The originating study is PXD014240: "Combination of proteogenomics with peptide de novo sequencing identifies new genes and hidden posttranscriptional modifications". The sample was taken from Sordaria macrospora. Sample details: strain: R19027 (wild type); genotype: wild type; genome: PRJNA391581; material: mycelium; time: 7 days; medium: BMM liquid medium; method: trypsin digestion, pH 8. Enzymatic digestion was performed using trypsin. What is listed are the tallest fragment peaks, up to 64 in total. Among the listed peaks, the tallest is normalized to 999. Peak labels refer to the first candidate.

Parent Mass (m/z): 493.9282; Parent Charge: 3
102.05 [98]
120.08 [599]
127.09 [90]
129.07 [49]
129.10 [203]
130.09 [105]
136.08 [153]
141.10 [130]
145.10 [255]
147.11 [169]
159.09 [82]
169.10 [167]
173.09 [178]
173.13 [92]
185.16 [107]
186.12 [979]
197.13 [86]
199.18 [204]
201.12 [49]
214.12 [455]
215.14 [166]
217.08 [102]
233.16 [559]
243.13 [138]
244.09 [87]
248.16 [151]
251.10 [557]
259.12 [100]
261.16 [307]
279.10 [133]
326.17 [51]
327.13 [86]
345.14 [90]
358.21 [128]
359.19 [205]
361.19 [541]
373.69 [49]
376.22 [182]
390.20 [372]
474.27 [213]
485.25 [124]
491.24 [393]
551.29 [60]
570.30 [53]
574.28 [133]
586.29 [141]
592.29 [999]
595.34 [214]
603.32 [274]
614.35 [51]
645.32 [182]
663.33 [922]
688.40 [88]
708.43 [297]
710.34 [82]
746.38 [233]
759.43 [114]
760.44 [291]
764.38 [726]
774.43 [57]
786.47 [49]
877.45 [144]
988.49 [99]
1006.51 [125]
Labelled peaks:
y1 +K: 147.11
y2 +T: 248.16
y3 +Q: 376.22
y4 +D: 491.24
y5 +T: 592.29
y6 +A: 663.33
y7 +T: 764.38
y8 +I: 877.45
y9 +E: 1006.51
b2 +NV: 214.12
b3 +F: 361.19
b4 +I: 474.27
b5 +E: 603.32
y1-H2O: 129.10
y1-NH3: 130.09
y3-H2O: 358.21
y3-NH3: 359.19
y5-H2O: 574.28
y6-H2O: 645.32
y7-H2O: 746.38
y7-H2O 2+: 373.69
y9-H2O: 988.49
y10-H2O 2+: 551.29
b5-NH3: 586.29
a2: 186.12
internal TA-CO: 145.10
internal TA: 173.09
internal IT-H2O: 197.13
internal IT: 215.14
internal TD: 217.08
internal FI-CO: 233.16
internal IE: 243.13
internal DQ: 244.09
internal FI: 261.16
internal TDQ-H2O: 327.13
internal TDQ: 345.14
internal FIE: 390.20
immonium E: 102.05
immonium F: 120.08
Candidate peptides:
1. NVFIEITATDQTK | 0.99
Elemental formula: C65H106N16O23
Calculated monoisotopic mass: 1478.7617 Da
Share of listed intensity explained: 76%
Cleavages seen: 11 of 12
Protein match: phenylalanine--tRNA ligase (SMACR_05125, A0A8S8ZUV8)
Protein positions: 241-253
Observed mass: 1478.763 Da